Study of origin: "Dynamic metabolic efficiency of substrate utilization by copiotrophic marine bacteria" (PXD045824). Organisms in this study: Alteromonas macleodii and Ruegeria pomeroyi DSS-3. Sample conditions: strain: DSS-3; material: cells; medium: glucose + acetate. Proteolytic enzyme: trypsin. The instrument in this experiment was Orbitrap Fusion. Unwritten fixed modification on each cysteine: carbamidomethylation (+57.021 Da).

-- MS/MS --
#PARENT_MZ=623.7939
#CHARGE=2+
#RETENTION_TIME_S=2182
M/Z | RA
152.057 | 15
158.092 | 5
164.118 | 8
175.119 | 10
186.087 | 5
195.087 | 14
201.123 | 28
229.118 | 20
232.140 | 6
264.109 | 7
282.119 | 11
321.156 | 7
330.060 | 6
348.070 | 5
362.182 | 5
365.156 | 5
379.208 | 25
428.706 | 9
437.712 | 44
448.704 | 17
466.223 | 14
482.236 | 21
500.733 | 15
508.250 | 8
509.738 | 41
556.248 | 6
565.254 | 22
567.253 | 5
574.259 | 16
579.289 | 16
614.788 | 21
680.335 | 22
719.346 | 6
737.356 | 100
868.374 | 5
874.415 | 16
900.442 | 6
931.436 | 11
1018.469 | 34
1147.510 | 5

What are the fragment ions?
* 175.119 = y1
* 232.140 = y2
* 379.208 = y3
* 508.250 = y4
* 579.289 = y5
* 680.335 = y6
* 737.356 = y7
* 874.415 = y8
* 437.712 = y8 2+
* 931.436 = y9
* 466.223 = y9 2+
* 1018.469 = y10
* 509.738 = y10 2+
* 1147.510 = y11
* 574.259 = y11 2+
* 229.118 = b2
* 567.253 = b6
* 868.374 = b9
* 158.092 = y1-NH3
* 362.182 = y3-NH3
* 719.346 = y7-H2O
* 428.706 = y8-H2O 2+
* 500.733 = y10-H2O 2+
* 565.254 = y11-H2O 2+
* 201.123 = a2
* 614.788 = precursor-H2O 2+
* 195.087 = internal GH
* 264.109 = internal SGH-H2O
* 282.119 = internal SGH

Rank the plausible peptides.
VESGHGTAEFGR
Certainty: 99%
Competing matches: n/a